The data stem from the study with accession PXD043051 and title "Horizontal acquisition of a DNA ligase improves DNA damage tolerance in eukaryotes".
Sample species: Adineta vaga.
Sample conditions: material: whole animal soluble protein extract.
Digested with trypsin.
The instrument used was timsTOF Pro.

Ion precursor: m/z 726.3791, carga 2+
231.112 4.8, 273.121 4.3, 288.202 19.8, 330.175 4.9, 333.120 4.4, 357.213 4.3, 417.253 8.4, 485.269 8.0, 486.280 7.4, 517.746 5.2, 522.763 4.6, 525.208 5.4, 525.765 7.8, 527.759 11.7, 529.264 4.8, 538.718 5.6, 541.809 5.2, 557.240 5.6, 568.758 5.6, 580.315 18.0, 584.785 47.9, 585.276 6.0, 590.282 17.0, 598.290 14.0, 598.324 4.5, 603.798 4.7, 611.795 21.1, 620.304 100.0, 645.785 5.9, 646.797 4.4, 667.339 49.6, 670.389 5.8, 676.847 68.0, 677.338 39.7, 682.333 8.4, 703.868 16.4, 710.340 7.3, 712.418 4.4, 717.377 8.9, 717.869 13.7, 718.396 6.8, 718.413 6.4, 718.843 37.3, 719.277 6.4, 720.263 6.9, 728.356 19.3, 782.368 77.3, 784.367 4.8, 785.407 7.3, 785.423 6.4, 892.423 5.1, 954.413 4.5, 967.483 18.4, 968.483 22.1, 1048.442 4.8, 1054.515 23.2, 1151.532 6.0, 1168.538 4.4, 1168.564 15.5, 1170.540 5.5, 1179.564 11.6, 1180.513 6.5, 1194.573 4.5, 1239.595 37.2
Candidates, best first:
1) VIANSK[Carbamidomethyl]DSYELR: probable, 90%
PTMs: carbamidomethylation on K6; Formula: C62H102N18O22; Calculated monoisotopic mass: 1450.7416 Da; Precursor mass error: +1.4 ppm; Explained intensity: 63%; Backbone bonds with an ion: 10 of 11; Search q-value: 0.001; Neutral mass: 1450.744 Da
Peak labels: 620.304: y10²⁺, 782.368: y6, 676.847: y11²⁺, 667.339: y5, 584.785: y9²⁺, 1239.595: y10, 1054.515: y8, 968.483: y7+i, 611.795: y10-NH3²⁺, 288.202: y2, 967.483: y7, 580.315: y4, 1168.564: y9, 717.869: parent-NH3²⁺, 527.759: y8²⁺, 717.377: parent-H2O²⁺, 417.253: y3, 485.269: b5, 785.423: b7, 1151.532: y9-NH3, 670.389: b6, 273.121: internal-ANS